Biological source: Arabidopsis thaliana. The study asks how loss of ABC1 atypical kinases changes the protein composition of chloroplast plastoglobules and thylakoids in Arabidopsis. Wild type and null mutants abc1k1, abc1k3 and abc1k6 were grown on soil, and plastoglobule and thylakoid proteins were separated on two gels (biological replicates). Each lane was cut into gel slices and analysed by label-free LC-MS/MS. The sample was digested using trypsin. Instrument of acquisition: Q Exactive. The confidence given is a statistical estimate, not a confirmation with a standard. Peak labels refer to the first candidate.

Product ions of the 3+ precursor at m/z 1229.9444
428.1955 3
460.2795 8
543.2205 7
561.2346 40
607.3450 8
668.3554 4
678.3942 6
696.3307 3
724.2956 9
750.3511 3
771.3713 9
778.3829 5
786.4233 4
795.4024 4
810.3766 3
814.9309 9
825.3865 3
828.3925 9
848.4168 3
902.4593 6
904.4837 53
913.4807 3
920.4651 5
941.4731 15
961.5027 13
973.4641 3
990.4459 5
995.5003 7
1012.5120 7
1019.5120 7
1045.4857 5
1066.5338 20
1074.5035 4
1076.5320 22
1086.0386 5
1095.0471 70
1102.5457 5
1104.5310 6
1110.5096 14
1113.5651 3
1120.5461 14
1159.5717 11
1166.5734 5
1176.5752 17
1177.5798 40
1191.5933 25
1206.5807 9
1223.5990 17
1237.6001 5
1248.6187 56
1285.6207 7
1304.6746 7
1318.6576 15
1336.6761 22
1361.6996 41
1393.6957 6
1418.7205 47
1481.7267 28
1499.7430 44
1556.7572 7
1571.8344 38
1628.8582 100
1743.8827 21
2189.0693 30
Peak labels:
| m/z | ion |
|---|---|
| 460.2795 | y4 |
| 607.3450 | y5 +F |
| 678.3942 | y6 +A |
| 904.4837 | y8 +PE |
| 1076.5320 | y9 +D(+57.02) |
| 1177.5798 | y10 +T |
| 1248.6187 | y11 +A |
| 1361.6996 | y12 +L |
| 1418.7205 | y13 +G |
| 1628.8582 | y15 +PL |
| 814.9309 | y15²⁺ |
| 1743.8827 | y16 +D |
| 2189.0693 | y21 |
| 1095.0471 | y21²⁺ |
| 1176.5752 | y22²⁺ +Y |
| 795.4024 | b9 |
| 1110.5096 | b12 +AED |
| 1223.5990 | b13 +L |
| 1336.6761 | b14 +L |
| 1499.7430 | b15 +Y |
| 1159.5717 | y10-H2O |
| 1086.0386 | y21-H2O²⁺ |
| 778.3829 | b9-NH3 |
| 1206.5807 | b13-NH3 |
| 1318.6576 | b14-H2O |
| 1481.7267 | b15-H2O |
| 561.2346 | int PGGSFD |
Best match: VAGNGPLGEAEDLLYPGGSFDPLGLATD(+57.02)PEAFAELK
Certainty: less likely
Lower-ranked matches: VAGNGPLGEAEDLLYPGGSFDPLGLATDPE(+57.02)AFAELK, less likely
The doubt is over which residue is modified.